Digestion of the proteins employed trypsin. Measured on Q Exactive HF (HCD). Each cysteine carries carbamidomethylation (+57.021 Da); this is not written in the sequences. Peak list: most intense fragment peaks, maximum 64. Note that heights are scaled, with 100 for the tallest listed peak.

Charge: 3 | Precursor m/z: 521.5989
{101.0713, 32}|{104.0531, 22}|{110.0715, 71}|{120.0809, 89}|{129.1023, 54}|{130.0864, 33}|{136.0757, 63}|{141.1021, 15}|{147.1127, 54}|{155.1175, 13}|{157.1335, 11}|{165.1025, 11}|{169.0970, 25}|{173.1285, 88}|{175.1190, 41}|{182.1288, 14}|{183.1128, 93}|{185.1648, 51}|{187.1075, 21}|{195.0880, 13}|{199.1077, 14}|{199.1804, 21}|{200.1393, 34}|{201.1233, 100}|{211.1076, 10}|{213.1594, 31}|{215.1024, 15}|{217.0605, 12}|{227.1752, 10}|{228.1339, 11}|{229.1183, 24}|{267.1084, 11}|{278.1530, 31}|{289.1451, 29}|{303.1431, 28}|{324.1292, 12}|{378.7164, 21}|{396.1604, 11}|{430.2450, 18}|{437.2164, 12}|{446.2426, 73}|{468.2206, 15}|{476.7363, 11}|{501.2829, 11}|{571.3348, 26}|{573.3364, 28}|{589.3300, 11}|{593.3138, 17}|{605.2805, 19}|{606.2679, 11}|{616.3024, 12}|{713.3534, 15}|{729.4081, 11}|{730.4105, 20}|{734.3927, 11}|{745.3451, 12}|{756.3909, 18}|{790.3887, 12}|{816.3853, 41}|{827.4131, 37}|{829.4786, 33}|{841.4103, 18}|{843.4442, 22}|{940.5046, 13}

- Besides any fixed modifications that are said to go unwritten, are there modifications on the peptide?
  No modifications to list.

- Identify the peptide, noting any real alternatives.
  QVSNGHIAYFPAMK - confident, 99%

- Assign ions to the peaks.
  a1	101.0713
immonium M	104.0531
immonium H	110.0715
immonium F	120.0809
y1-H2O	129.1023
y1-NH3	130.0864
immonium Y	136.0757
y1	147.1127
a2	200.1393
b2-NH3	211.1076
b2	228.1339
y2	278.1530
b6-H2O++	303.1431
internal SNGH	396.1604
y4	446.2426
b5-H2O	468.2206
b9-H2O++	476.7363
y5	593.3138
b6-H2O	605.2805
b6-NH3	606.2679
y11-NH3++	616.3024
b8-NH3	790.3887
y7	827.4131
y8	940.5046

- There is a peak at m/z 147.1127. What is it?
  The signal at m/z 147.1127 is annotated y1: the last residue (K), charge 1+.

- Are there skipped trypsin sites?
  None present.

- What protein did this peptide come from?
  Nck-associated protein 1 (NCKAP1, Q9Y2A7), residues 799 to 812.